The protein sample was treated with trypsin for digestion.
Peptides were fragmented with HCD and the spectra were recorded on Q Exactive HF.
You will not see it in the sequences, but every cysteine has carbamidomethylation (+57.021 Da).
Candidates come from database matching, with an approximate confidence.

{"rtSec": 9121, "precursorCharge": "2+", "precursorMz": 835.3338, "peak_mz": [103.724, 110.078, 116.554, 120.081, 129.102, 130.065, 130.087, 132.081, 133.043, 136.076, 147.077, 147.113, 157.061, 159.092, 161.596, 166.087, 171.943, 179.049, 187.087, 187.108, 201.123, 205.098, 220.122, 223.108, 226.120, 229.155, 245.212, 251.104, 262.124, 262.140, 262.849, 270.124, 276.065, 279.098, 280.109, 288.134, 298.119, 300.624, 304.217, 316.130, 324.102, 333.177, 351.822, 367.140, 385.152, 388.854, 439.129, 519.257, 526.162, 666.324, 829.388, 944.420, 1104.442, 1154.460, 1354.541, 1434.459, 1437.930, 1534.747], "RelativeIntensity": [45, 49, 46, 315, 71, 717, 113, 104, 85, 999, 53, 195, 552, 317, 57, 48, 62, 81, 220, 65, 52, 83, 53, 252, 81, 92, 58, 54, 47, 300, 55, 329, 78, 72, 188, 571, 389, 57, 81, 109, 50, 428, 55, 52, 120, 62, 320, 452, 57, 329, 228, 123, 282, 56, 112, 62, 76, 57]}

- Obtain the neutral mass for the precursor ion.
  Computed: 1668.653 Da. Method: (m/z − 1.00728) × 2.

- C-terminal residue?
  K = lysine.

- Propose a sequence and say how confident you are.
  EWSYCDYFWADK
Reliability: 99%
Alternative assignments: none

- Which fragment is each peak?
  120.081 (Imm-F), 129.102 (y1-H2O+), 130.087 (y1-NH3+), 133.043 (Imm-C(cam)), 136.076 (Imm-Y), 147.113 (y1+), 159.092 (Imm-W), 223.108 (internal SY-CO), 251.104 (internal SY), 262.140 (y2+), 276.065 (internal CD), 279.098 (internal DY), 288.134 (a2+), 298.119 (b2-H2O+), 316.130 (b2+), 324.102 (internal YC), 333.177 (y3+), 385.152 (b3-H2O+), 439.129 (internal YCD), 519.257 (y4+), 526.162 (internal SYCD), 666.324 (y5+), 829.388 (y6+), 944.420 (y7+), 1104.442 (y8+), 1354.541 (y10+)

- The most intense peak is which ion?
  Peak at m/z 136.076, assigned Imm-Y: the immonium ion of tyrosine.

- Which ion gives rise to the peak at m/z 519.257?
  m/z 519.257 is identified as y4+, representing the last 4 residues (WADK), charge 1+.

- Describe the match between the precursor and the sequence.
  The m/z calculates to 835.3350, so the error is -1.5 ppm.